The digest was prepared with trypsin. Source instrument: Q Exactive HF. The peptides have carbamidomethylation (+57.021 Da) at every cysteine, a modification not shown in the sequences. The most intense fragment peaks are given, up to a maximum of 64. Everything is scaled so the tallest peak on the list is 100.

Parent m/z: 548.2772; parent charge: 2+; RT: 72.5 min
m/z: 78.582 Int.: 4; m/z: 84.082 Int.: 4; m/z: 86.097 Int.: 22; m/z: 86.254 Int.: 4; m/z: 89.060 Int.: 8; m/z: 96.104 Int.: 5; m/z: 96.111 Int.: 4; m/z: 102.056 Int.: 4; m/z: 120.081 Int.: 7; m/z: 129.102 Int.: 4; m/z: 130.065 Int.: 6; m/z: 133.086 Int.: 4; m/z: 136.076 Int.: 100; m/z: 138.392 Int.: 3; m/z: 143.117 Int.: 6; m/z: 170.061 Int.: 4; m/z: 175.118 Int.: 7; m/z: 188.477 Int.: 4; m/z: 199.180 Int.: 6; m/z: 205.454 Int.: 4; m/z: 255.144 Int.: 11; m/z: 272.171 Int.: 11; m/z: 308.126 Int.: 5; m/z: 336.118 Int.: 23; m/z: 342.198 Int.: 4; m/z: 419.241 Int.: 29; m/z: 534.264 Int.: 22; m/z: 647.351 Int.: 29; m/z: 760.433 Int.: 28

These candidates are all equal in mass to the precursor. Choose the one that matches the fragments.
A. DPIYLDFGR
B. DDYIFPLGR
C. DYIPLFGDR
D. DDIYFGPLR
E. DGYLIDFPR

E (DGYLIDFPR). Series b and y, matched ions: 1 for A, 1 for B, 1 for C, 1 for D and 7 for E.

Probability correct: 99%
Matched peaks:
mz,ion
175.118,y1+
272.171,y2+
419.241,y3+
534.264,y4+
647.351,y5+
760.433,y6+
336.118,b3+
255.144,y2-NH3+
308.126,a3+
86.097,imm. L/I
120.081,imm. F
136.076,imm. Y